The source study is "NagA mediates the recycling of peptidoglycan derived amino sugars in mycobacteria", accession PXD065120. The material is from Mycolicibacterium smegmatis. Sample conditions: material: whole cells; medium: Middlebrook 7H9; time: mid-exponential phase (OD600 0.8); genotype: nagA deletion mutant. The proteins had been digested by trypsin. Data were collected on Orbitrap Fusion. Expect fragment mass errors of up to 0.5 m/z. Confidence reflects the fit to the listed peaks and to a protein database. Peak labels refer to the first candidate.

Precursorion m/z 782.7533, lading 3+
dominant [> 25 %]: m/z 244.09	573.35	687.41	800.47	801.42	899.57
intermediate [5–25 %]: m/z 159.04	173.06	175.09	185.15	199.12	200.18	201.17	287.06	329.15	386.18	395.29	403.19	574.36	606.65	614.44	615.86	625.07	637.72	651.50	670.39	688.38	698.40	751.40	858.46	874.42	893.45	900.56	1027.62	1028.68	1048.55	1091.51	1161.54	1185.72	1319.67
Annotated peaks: {"y1": 175.09, "y3": 403.19, "y5": 573.35, "y6": 687.41, "y7": 800.47, "y8": 899.57, "y9": 1027.62, "y11": 1185.72, "b2": 173.06, "b3": 244.09, "b7": 614.44, "b8": 751.40, "b11": 1048.55, "b12": 1161.54, "b13++": 625.07, "b14": 1319.67, "y3-NH3": 386.18, "y6-NH3": 670.39, "b13-H2O++": 615.86, "b14-H2O++": 651.50, "a4": 329.15, "y2-NH3 or y5++": 287.06, "y16-NH3++ or y16-H2O++": 858.46, "y5 isotope": 574.36, "y6 isotope": 688.38, "y7 isotope": 801.42, "y8 isotope": 900.56, "y9 isotope": 1028.68}
Best hit: N(+0.98)GALSGIHPAELSAQVLNGLVER (near certain, 98%)
Elemental formula: C101H168N30O34; Precursor error: +1.8 ppm; Explained intensity: 83%; Measured neutral mass: 2345.238 Da